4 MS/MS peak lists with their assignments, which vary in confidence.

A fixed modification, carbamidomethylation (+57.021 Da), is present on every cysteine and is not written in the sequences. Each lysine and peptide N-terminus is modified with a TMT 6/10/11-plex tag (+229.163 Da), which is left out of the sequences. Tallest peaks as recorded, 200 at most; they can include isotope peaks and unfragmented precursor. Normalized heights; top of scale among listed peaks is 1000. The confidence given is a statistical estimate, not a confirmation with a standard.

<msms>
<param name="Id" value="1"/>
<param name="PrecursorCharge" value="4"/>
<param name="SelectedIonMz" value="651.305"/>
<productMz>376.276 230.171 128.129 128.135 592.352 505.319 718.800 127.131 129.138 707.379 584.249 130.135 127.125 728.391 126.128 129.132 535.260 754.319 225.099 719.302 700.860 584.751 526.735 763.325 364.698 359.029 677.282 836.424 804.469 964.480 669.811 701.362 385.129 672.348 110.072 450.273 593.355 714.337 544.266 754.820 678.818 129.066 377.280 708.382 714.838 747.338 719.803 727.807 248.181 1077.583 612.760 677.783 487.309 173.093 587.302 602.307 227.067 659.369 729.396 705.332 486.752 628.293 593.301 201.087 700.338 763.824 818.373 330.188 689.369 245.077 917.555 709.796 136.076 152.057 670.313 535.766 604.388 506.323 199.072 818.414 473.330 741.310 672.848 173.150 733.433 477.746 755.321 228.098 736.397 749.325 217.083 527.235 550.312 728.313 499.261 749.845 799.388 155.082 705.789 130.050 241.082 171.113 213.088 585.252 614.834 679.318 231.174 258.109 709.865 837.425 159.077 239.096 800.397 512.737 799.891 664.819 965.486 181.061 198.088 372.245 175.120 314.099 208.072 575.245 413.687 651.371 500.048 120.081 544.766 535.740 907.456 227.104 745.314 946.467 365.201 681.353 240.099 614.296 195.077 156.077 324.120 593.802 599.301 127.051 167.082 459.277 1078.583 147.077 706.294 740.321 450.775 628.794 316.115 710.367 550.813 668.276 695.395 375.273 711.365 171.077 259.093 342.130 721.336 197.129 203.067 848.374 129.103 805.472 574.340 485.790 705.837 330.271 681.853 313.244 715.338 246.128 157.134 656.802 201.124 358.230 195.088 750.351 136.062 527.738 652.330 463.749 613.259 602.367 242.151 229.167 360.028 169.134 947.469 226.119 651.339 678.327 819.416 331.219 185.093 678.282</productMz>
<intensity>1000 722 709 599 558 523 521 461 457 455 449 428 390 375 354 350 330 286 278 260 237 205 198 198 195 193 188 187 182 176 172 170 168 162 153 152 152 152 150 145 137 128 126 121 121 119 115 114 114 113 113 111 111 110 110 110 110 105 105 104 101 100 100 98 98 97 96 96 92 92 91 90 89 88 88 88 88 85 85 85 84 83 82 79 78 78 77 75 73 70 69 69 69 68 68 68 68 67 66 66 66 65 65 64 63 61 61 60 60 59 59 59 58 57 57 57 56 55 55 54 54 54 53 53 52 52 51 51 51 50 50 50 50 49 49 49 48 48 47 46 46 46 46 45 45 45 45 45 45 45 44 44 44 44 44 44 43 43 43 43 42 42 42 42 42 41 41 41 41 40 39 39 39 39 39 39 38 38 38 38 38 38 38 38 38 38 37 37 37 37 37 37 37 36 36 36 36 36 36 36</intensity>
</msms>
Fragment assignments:
y1	376.28
y2	505.32
y3	592.35
y4	707.38
y5	836.42
y6	907.46
y7	964.48
b1	331.22
b4	659.37
b4(2+)	330.19
b5(2+)	413.69
b7(2+)	526.74
b8(2+)	584.25
b9(2+)	612.76
b10(2+)	677.28
b11(2+)	727.81
b12(2+)	763.33
b14(2+)	848.37
y2-H2O	487.31
y3-H2O	574.34
y4-H2O	689.37
y5-H2O	818.41
y7-H2O	946.47
b5-H3PO4	728.39
b5-H3PO4(2+)	364.70
b7-H3PO4(2+)	477.75
b8-H3PO4(2+)	535.26
b8-H2O(2+)	575.25
b10-H3PO4(2+)	628.29
b10-H2O(2+)	668.28
b11-H3PO4(2+)	678.82
b11-H2O(2+)	718.80
b12-H3PO4(2+)	714.34
b12-H2O(2+)	754.32
b14-H3PO4(2+)	799.39
int. GA	129.07
int. TA-H2O	155.08
int. IG	171.11
int. TA	173.09
int. SE-H2O	199.07
int. AE	201.09
int. DS	203.07
int. SE	217.08
int. EN(+0.98)-H2O	227.07
int. PE	227.10
int. GAE-H2O	240.10
int. AIG	242.15
int. EN(+0.98)	245.08
int. GAE	258.11
int. AED	316.12
int. PEN(+0.98)-H2O	324.12
int. PEN(+0.98)	342.13
cleaved tag	230.17
reporter	126.13
reporter	127.13
reporter	127.13
reporter	128.13
reporter	128.14
reporter	129.13
reporter	129.14
reporter	130.14
cleaved tag 13C	231.17
b5-H3PO4(2+) 13C	365.20
y1 13C	377.28
y2 13C	506.32
b7(2+) 13C	527.24
b7(2+) 13C2	527.74
b8-H3PO4(2+) 13C	535.77
b8(2+) 13C	584.75
b8(2+) 13C2	585.25
y3 13C	593.36
b9(2+) 13C	613.26
b10-H3PO4(2+) 13C	628.79
b10(2+) 13C	677.78
b10(2+) 13C2	678.28
b11-H3PO4(2+) 13C	679.32
y4 13C	708.38
b12-H3PO4(2+) 13C	714.84
b12-H3PO4(2+) 13C2	715.34
b11-H2O(2+) 13C	719.30
b11-H2O(2+) 13C2	719.80
b11(2+) 13C	728.31
b5-H3PO4 13C	729.40
b12-H2O(2+) 13C	754.82
b12-H2O(2+) 13C2	755.32
b12(2+) 13C	763.82
b14-H3PO4(2+) 13C	799.89
b14-H3PO4(2+) 13C2	800.40
y5-H2O 13C	819.42
y5 13C	837.43
y7-H2O 13C	947.47
y7 13C	965.49
Putative IDs:
* TGRDS(+79.97)PEN(+0.98)GETAIGAEDSEK (90%)
Monoisotopic mass: 2601.1849 Da
Intensity explained: 67%

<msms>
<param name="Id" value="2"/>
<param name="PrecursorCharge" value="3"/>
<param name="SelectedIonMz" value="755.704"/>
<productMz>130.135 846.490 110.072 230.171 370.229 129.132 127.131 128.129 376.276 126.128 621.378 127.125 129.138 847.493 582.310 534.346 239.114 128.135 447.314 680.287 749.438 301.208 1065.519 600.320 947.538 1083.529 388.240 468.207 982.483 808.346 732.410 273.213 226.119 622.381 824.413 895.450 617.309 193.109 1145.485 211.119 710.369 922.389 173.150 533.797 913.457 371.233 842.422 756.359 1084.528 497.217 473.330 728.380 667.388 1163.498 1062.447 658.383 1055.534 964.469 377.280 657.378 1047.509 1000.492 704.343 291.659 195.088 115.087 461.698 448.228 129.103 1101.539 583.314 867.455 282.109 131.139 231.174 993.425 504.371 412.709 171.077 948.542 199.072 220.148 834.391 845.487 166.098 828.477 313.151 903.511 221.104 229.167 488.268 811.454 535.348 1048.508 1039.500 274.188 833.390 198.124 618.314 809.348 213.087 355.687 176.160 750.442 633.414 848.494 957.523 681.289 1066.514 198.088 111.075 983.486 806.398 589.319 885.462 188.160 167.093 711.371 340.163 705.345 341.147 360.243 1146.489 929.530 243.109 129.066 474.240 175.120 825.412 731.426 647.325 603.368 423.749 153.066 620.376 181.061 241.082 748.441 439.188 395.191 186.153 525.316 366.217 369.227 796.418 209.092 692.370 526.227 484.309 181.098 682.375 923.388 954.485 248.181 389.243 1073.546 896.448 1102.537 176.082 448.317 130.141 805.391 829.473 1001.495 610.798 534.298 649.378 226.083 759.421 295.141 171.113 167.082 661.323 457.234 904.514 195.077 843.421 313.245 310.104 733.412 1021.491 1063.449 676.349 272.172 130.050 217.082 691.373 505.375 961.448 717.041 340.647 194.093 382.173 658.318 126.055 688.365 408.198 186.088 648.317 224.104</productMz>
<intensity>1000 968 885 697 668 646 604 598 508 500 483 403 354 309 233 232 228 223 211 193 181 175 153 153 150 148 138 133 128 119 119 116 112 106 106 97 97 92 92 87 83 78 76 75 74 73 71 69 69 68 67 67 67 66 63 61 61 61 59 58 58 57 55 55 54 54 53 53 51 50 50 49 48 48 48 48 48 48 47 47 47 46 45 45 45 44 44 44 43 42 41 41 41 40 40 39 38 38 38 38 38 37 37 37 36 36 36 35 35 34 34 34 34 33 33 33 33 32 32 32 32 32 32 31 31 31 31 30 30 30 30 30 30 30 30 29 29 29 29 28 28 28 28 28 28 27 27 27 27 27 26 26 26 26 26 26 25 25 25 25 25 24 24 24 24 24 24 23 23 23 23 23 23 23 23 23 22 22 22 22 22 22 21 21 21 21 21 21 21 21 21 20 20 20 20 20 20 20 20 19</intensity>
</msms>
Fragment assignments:
y1	376.28
y2	447.31
y3	534.35
y4	621.38
y5	749.44
y6	846.49
y6(2+)	423.75
y7	947.54
b1	301.21
b2	468.21
b4	680.29
b5	808.35
b6	922.39
b7	993.43
y4-H2O	603.37
y5-H2O	731.43
y5-NH3	732.41
y5-H2O(2+)	366.22
y6-H2O	828.48
y7-H2O	929.53
y8-H2O(2+)	533.80
b2-H3PO4	370.23
b4-H3PO4	582.31
b5-H3PO4	710.37
b6-H3PO4	824.41
b7-H3PO4	895.45
b8-H3PO4	982.48
b8-H2O	1062.45
b9-H3PO4	1083.53
b9-H2O	1163.50
b10-H3PO4(2+)	610.80
b11-H3PO4(2+)	661.32
a1	273.21
int. NA	186.09
int. PQ-CO	198.12
int. TH-CO	211.12
int. PD	213.09
int. TH-H2O	221.10
int. PQ	226.12
int. TH	239.11
int. QN	243.11
int. PQS-H2O	295.14
int. PQS	313.15
int. THT	340.16
int. PDQ	341.15
int. PDQNA	526.23
H immonium	110.07
cleaved tag	230.17
reporter	126.13
reporter	127.13
reporter	127.13
reporter	128.13
reporter	128.14
reporter	129.13
reporter	129.14
reporter	130.14
reporter	130.14
reporter	131.14
H immonium 13C	111.08
cleaved tag 13C	231.17
b2-H3PO4 13C	371.23
y1 13C	377.28
y2 13C	448.32
y8-H2O(2+) 13C	534.30
y3 13C	535.35
b4-H3PO4 13C	583.31
y4 13C	622.38
b4 13C	681.29
b5-H3PO4 13C	711.37
y5-NH3 13C	733.41
y5 13C	750.44
b5 13C	809.35
b6-H3PO4 13C	825.41
y6-H2O 13C	829.47
y6 13C	847.49
y6 13C2	848.49
b7-H3PO4 13C	896.45
b6 13C	923.39
y7 13C	948.54
b8-H3PO4 13C	983.49
b8-H2O 13C	1063.45
b9-H3PO4 13C	1084.53
Putative IDs:
* AS(+79.97)PDQNASTHTPQSSAK (99%)
Monoisotopic mass: 2264.0840 Da
Intensity explained: 74%

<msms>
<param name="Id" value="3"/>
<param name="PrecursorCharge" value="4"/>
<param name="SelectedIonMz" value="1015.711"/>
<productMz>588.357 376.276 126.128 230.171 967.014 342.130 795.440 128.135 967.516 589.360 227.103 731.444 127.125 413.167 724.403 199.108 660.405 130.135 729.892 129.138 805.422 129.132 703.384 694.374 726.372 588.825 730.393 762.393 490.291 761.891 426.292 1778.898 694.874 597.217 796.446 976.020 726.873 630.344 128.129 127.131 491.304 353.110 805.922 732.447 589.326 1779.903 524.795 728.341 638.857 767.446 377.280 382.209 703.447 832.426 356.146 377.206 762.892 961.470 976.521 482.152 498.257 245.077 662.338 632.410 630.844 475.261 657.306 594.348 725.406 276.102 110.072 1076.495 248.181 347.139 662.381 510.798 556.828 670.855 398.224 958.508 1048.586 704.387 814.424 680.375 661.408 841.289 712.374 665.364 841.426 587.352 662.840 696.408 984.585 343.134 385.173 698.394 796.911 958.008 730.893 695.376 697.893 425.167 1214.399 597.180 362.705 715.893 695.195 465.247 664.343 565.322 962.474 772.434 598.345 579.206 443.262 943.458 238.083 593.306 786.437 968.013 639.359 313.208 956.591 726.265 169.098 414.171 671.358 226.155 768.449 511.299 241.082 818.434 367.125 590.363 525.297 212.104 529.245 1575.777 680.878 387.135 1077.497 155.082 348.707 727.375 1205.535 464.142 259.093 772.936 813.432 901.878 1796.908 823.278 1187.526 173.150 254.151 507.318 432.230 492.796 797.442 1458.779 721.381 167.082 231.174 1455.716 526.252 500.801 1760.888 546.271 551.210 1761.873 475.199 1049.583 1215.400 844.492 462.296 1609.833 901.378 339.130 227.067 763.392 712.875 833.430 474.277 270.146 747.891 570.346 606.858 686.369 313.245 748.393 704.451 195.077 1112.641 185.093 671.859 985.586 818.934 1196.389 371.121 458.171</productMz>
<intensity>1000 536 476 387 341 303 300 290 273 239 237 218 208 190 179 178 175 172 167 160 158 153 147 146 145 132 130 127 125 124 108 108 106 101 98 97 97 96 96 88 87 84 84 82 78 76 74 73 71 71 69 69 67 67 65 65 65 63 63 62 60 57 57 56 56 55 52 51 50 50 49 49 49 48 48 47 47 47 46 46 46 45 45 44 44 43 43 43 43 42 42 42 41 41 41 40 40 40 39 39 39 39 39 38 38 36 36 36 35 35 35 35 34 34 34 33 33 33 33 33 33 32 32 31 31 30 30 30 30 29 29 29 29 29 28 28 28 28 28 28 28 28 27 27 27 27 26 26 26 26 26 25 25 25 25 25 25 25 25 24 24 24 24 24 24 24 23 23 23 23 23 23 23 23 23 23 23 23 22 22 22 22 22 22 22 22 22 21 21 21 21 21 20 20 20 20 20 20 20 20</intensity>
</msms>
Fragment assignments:
y1	376.28
y2	491.30
y3	588.36
y4	703.38
y5	832.43
y6	961.47
y7	1076.50
y8	1205.54
b1	377.21
b2	490.29
b4	724.40
b4(2+)	362.71
b5	795.44
b5(2+)	398.22
b7(2+)	475.26
b8	1048.59
b8(2+)	524.80
b9(2+)	588.83
b10(2+)	662.34
b11(2+)	726.37
b12(2+)	761.89
b13(2+)	818.43
y2-NH3	474.28
y3-H2O	570.35
y5-H2O	814.42
y6-H2O	943.46
y8-H2O	1187.53
y14-H3PO4(2+)	901.38
b2-CH4SO	426.29
b4-CH4SO	660.41
b5-CH4SO	731.44
b8-CH4SO	984.59
b9-CH4SO	1112.64
b12-CH4SO	1458.78
a2	462.30
a4	696.41
a5	767.45
int. PGV	254.15
int. PED	342.13
int. M(+15.99)QA	347.14
int. PEE	356.15
int. PGVQ	382.21
int. PEDA	413.17
int. QM(+15.99)QA	475.20
int. PEDAI	526.25
int. PGVQM(+15.99)	529.25
int. PGVQM(+15.99)Q	657.31
int. PEES(+79.97)GD	695.20
H immonium	110.07
cleaved tag	230.17
reporter	126.13
reporter	127.13
reporter	127.13
reporter	128.13
reporter	128.14
reporter	129.13
reporter	129.14
reporter	130.14
cleaved tag 13C	231.17
int. PED 13C	343.13
y1 13C	377.28
int. PEDA 13C	414.17
b8(2+) 13C	525.30
b9(2+) 13C	589.33
y3 13C	589.36
y3 13C2	590.36
b4-CH4SO 13C	661.41
b10(2+) 13C	662.84
y4 13C	704.39
b4 13C	725.41
b11(2+) 13C	726.87
b11(2+) 13C2	727.38
b5-CH4SO 13C	732.45
b12(2+) 13C	762.39
b12(2+) 13C2	762.89
b12(2+) 13C3	763.39
a5 13C	768.45
b5 13C	796.45
b5 13C2	797.44
b13(2+) 13C	818.93
y5 13C	833.43
y14-H3PO4(2+) 13C	901.88
y6 13C	962.47
b8-CH4SO 13C	985.59
b8 13C	1049.58
y7 13C	1077.50
Putative IDs:
* M(+15.99)LPHAPGVQM(+15.99)QAIPEDAIPEES(+79.97)GDEDEEDPDK (99%)
Monoisotopic mass: 4058.8056 Da
Intensity explained: 60%

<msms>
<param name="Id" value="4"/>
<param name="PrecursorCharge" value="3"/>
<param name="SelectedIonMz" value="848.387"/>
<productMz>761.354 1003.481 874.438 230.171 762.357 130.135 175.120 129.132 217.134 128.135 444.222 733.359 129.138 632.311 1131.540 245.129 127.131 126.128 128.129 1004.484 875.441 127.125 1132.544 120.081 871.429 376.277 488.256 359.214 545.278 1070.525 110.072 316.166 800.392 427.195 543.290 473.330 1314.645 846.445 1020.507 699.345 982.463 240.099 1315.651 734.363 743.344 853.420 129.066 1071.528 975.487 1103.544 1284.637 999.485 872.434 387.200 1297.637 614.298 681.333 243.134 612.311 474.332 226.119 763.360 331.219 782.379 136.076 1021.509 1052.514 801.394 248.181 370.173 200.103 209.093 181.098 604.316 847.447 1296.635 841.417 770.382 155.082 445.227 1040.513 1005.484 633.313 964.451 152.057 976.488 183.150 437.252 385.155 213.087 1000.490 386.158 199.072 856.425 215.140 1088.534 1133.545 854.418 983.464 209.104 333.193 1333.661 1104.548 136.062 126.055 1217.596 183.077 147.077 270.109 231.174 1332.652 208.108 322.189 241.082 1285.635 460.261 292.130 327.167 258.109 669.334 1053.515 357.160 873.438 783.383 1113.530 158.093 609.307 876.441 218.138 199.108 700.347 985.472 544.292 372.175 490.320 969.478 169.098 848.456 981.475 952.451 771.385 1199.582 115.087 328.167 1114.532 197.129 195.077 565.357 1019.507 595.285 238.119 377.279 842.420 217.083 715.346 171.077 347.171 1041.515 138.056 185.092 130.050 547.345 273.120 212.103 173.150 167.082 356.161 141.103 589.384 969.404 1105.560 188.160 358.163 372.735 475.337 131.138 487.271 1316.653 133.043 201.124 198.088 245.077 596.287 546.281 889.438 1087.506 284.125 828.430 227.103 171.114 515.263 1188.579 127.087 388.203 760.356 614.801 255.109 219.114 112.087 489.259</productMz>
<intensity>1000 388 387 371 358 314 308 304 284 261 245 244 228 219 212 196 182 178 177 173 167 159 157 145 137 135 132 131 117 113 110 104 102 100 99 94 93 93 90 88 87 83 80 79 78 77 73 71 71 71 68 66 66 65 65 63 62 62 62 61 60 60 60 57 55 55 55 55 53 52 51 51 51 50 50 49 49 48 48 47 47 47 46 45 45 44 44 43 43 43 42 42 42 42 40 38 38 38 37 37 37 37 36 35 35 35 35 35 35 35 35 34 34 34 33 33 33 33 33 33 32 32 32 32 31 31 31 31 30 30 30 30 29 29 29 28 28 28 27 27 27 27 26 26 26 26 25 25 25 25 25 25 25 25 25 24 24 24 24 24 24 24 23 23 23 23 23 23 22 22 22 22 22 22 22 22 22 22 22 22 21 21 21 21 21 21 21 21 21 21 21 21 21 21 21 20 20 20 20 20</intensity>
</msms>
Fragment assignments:
y1	175.12
y3	387.20
y4	444.22
y5	543.29
y9	969.40
b1	359.21
b2	488.26
b3	545.28
b4	632.31
b5	761.35
b6	874.44
b7	1003.48
b8	1131.54
y1-NH3	158.09
y2-NH3	273.12
y3-NH3	370.17
y4-NH3	427.20
y6-H3PO4	612.31
y7-H3PO4	699.35
y8-H3PO4	800.39
y9-H3PO4	871.43
y10-H3PO4	999.49
y11-H3PO4	1070.53
y12-H3PO4	1217.60
y12-H3PO4(2+)	609.31
y13-H3PO4	1314.65
b4-H2O	614.30
b5-H2O	743.34
b6-H2O	856.43
b7-H2O	985.47
b8-H2O	1113.53
a1	331.22
a2	460.26
a4	604.32
a5	733.36
a6	846.45
a7	975.49
a8	1103.54
int. GP-CO	127.09
int. GP	155.08
int. PD-CO	185.09
int. SE-H2O	199.07
int. AQ	200.10
int. PD	213.09
int. EL-CO	215.14
int. SE	217.08
int. PF-CO	217.13
int. FA	219.11
int. QP	226.12
int. EQ-H2O	240.10
int. EL	243.13
int. PF	245.13
int. EQ	258.11
int. GPD	270.11
int. PFA	316.17
int. FAQ	347.17
int. ELE	372.18
int. PFAQA	515.26
R-NH3 immonium	112.09
F immonium	120.08
cleaved tag	230.17
reporter	126.13
reporter	127.13
reporter	127.13
reporter	128.13
reporter	128.14
reporter	129.13
reporter	129.14
reporter	130.14
reporter	131.14
int. PF-CO 13C	218.14
cleaved tag 13C	231.17
y3 13C	388.20
y4 13C	445.23
b2 13C	489.26
y5 13C	544.29
b3 13C	546.28
b4 13C	633.31
y7-H3PO4 13C	700.35
a5 13C	734.36
b5 13C	762.36
b5 13C2	763.36
y8-H3PO4 13C	801.39
a6 13C	847.45
a6 13C2	848.46
y9-H3PO4 13C	872.43
y9-H3PO4 13C2	873.44
b6 13C	875.44
b6 13C2	876.44
a7 13C	976.49
y10-H3PO4 13C	1000.49
b7 13C	1004.48
b7 13C2	1005.48
y11-H3PO4 13C	1071.53
a8 13C	1104.55
a8 13C2	1105.56
b8-H2O 13C	1114.53
b8 13C	1132.54
b8 13C2	1133.55
y13-H3PO4 13C	1315.65
y13-H3PO4 13C2	1316.65
Putative IDs:
* EEGSELEQPFAQATSS(+79.97)VGPDR (80%)
* EEGSELEQPFAQATS(+79.97)SVGPDR (15%)

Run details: The sample under study is from Mus musculus.